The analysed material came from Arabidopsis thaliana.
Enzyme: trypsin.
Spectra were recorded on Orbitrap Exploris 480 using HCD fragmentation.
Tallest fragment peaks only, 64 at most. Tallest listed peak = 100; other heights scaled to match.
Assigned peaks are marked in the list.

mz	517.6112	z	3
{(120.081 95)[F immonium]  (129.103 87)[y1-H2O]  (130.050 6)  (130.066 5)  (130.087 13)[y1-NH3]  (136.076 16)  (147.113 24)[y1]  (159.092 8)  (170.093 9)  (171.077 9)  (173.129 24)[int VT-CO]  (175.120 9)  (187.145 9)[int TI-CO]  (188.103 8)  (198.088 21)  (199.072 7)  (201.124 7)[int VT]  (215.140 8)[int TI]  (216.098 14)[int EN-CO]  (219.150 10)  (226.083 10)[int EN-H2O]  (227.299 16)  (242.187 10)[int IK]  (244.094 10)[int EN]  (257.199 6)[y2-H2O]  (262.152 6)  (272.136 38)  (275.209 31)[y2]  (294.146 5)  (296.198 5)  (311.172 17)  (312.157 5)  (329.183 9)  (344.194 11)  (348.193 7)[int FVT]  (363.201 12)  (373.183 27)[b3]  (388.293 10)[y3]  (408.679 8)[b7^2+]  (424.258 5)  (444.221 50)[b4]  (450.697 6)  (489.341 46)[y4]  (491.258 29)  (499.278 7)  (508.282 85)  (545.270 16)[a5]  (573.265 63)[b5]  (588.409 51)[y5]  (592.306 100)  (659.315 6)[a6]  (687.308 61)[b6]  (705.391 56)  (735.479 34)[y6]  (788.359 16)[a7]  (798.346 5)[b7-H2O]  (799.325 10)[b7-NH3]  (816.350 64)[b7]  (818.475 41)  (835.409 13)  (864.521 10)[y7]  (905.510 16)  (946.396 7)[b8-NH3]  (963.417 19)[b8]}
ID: RTN[+0.9840]AENEFVTIKK
Posterior probability: 0.90
Close rivals: none
Formula: C67H111N19O23; Protein: Keratin, type II cytoskeletal 1 (KRT1, P04264); Protein positions: 277-289; Species: Homo sapiens; Order not fixed by the main ion series: R1-N3